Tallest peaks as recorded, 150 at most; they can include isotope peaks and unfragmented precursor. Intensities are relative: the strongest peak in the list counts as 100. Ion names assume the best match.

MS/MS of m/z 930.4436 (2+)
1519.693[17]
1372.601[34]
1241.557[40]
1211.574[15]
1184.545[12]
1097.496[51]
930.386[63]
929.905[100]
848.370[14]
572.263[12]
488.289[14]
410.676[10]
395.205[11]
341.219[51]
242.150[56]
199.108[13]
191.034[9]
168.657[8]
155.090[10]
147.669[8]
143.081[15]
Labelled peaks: 572.263: y4+ | 1097.496: y9+ | 1184.545: y10+ +S | 1241.557: y11+ +G | 1372.601: y12+ +M | 1519.693: y13+ +F | 143.081: b1+ +(+43.01)-V | 242.150: b2+ +V | 341.219: b3+ +V | 488.289: b4+ +F | 848.370: b15-H2O++
Assignment: (+43.01)-VVVFMGSPADLEHC(+57.02)QK
Confidence: high, 90%
Modified residues: carbamylation on the N-terminus and carbamidomethylation on C14
Theoretical neutral mass: 1858.8706 Da
Matched intensity: 56%
Backbone bonds with an ion: 8 of 15
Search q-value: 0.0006
Protein: Multifunctional protein ADE2 (LOC113494584, A0A7E5VKG6)
Location: 269-284
Organism: Trichoplusia ni
Precursor neutral mass: 1858.873 Da
Order not shown by the fragments: P8-E12, H13-K16

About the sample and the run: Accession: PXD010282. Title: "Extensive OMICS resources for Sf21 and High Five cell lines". Species in the dataset: Spodoptera frugiperda and Trichoplusia ni. Experimental condition: strain: High Five; material: cells; extract: tryptic peptides, high pH reversed-phase prefractionated; method: MaxQuant Andromeda peak list, HCD FTMS. Proteolysis was carried out with trypsin. Note that fragments of known charge are reported as if singly charged.